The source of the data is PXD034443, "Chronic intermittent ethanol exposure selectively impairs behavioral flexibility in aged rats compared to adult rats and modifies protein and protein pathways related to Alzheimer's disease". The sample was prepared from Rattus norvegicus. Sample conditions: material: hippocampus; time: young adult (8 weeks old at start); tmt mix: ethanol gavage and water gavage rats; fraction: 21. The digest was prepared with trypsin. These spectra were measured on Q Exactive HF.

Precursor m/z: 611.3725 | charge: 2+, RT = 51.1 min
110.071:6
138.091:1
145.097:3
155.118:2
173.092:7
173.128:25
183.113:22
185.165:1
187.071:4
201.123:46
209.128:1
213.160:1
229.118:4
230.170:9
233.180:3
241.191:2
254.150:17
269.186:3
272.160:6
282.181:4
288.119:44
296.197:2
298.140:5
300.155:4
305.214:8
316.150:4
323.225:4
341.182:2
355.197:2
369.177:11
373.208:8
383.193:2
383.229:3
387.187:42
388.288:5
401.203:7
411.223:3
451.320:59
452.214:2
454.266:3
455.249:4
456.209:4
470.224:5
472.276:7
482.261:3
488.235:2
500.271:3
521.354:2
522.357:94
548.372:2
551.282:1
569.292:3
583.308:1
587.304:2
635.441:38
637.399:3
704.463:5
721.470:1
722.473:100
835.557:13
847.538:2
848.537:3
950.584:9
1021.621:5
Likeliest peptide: VTADISLAK[TMTpro]
Certainty: favoured
Lower-ranked matches: VTADLSLAK[TMTpro], outside chance
The sequence fits with Ile and with Leu.
Observed mass: 1220.730 Da
Ions assigned, taking the likeliest candidate:
110.071:6 "unknown"
138.091:1 "unknown"
145.097:3 "int TA-CO"
155.118:2 "unknown"
173.092:7 "int TA"
173.128:25 "a2"
183.113:22 "b2-H2O"
185.165:1 "unknown"
187.071:4 "int AD"
201.123:46 "b2"
209.128:1 "unknown"
213.160:1 "unknown"
229.118:4 "int DI"
230.170:9 "unknown"
233.180:3 "unknown"
241.191:2 "unknown"
254.150:17 "b3-H2O"
269.186:3 "unknown"
272.160:6 "b3"
282.181:4 "unknown"
288.119:44 "int TAD"
296.197:2 "unknown"
298.140:5 "int DIS-H2O"
300.155:4 "int ADI"
305.214:8 "tag ion"
316.150:4 "int DIS"
323.225:4 "unknown"
341.182:2 "unknown"
355.197:2 "unknown"
369.177:11 "b4-H2O"
373.208:8 "unknown"
383.193:2 "unknown"
383.229:3 "unknown"
387.187:42 "b4"
388.288:5 "unknown"
401.203:7 "int TADI"
411.223:3 "unknown"
451.320:59 "y1"
452.214:2 "unknown"
454.266:3 "unknown"
455.249:4 "unknown"
456.209:4 "unknown"
470.224:5 "unknown"
472.276:7 "a5"
482.261:3 "b5-H2O"
488.235:2 "unknown"
500.271:3 "b5"
521.354:2 "unknown"
522.357:94 "y2"
548.372:2 "unknown"
551.282:1 "unknown"
569.292:3 "b6-H2O"
583.308:1 "unknown"
587.304:2 "b6"
635.441:38 "y3"
637.399:3 "unknown"
704.463:5 "y4-H2O"
721.470:1 "unknown"
722.473:100 "y4"
835.557:13 "y5"
847.538:2 "unknown"
848.537:3 "unknown"
950.584:9 "y6"
1021.621:5 "y7"